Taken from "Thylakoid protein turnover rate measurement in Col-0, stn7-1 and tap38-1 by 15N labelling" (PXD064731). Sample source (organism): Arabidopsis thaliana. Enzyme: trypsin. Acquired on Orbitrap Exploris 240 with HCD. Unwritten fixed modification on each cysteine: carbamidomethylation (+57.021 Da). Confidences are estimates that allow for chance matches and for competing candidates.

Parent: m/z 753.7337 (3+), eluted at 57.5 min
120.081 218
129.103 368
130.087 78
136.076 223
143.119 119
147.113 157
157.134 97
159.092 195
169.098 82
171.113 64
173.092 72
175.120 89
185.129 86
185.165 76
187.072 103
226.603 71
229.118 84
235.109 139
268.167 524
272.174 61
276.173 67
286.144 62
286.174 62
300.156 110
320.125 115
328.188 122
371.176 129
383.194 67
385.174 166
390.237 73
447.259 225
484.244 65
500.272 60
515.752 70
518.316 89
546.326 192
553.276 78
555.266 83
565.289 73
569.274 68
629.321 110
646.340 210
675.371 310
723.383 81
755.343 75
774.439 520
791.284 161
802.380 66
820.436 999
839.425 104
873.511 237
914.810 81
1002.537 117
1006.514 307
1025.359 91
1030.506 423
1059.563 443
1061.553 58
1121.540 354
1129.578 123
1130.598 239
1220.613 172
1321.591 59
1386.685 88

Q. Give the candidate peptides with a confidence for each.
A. KFPCIPATDVAGEVVEVGSGVK [99%]

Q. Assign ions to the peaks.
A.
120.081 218 imm(F)
129.103 368 y1-H2O
130.087 78 y1-NH3
136.076 223 unknown
143.119 119 unknown
147.113 157 y1
157.134 97 unknown
159.092 195 unknown
169.098 82 unknown
171.113 64 unknown
173.092 72 unknown
175.120 89 unknown
185.129 86 unknown
185.165 76 unknown
187.072 103 unknown
226.603 71 unknown
229.118 84 unknown
235.109 139 unknown
268.167 524 unknown
272.174 61 unknown
276.173 67 b2
286.144 62 unknown
286.174 62 y3-NH3
300.156 110 unknown
320.125 115 unknown
328.188 122 internal EVV
371.176 129 internal PCI
383.194 67 unknown
385.174 166 internal PATD
390.237 73 y4
447.259 225 y5
484.244 65 internal PATDV
500.272 60 unknown
515.752 70 b9 2+
518.316 89 unknown
546.326 192 y6
553.276 78 unknown
555.266 83 unknown
565.289 73 b10 2+
569.274 68 unknown
629.321 110 b12 2+
646.340 210 b5
675.371 310 y7
723.383 81 y15 2+
755.343 75 unknown
774.439 520 y8
791.284 161 unknown
802.380 66 unknown
820.436 999 unknown
839.425 104 unknown
873.511 237 y9
914.810 81 unknown
1002.537 117 y10
1006.514 307 unknown
1025.359 91 unknown
1030.506 423 b9
1059.563 443 y11
1061.553 58 unknown
1121.540 354 unknown
1129.578 123 b10
1130.598 239 y12
1220.613 172 unknown
1321.591 59 unknown
1386.685 88 b13

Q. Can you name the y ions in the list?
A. y1, y4, y5, y6, y7, y8, y9, y10, y11, y12 and y15.